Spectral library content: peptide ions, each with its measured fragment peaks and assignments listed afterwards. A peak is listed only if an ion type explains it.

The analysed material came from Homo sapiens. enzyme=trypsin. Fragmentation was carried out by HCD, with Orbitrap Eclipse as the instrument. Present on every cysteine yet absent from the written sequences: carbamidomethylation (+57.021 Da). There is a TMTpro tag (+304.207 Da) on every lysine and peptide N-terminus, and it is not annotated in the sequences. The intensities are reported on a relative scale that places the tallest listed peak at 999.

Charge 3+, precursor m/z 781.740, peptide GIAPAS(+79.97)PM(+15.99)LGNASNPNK
245.095	52	PM(+15.99) internal
305.214	74	whole tag
331.711	91	y3++
362.235	101	b1
447.324	94	a2
451.319	191	y1
475.319	278	b2
518.361	48	a3
546.356	999	b3
565.362	139	y2
662.415	627	y3
714.446	84	b5
776.457	85	y4
783.467	253	b6-H3PO4
863.489	94	y5
934.526	34	y6
1105.590	41	y8
Assignment confidence: 99%

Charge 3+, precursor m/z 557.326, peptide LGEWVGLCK
159.091	422	imm W
297.665	65	y2-NH3++
305.213	172	whole tag
306.178	254	y2++
390.302	62	a1
418.297	199	b1
451.319	543	y1
475.319	132	b2
576.366	119	a3
604.361	999	b3
611.349	642	y2
724.431	48	y3
762.444	279	a4
781.453	330	y4
790.439	691	b4
861.512	37	a5
889.507	115	b5
946.528	331	b6
Assignment confidence: 99%

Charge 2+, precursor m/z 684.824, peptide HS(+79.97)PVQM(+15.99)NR
175.119	113	y1
289.161	85	y2
305.214	107	whole tag
414.278	170	a1
442.273	207	b1
500.257	97	y4-CH4SO
511.294	741	b2-H3PO4
635.835	999	parent-H3PO4++
652.824	368	parent-CH4SO++
696.377	852	y6-CH4SO
707.415	79	b4-H3PO4
760.375	335	y6
Assignment confidence: 99%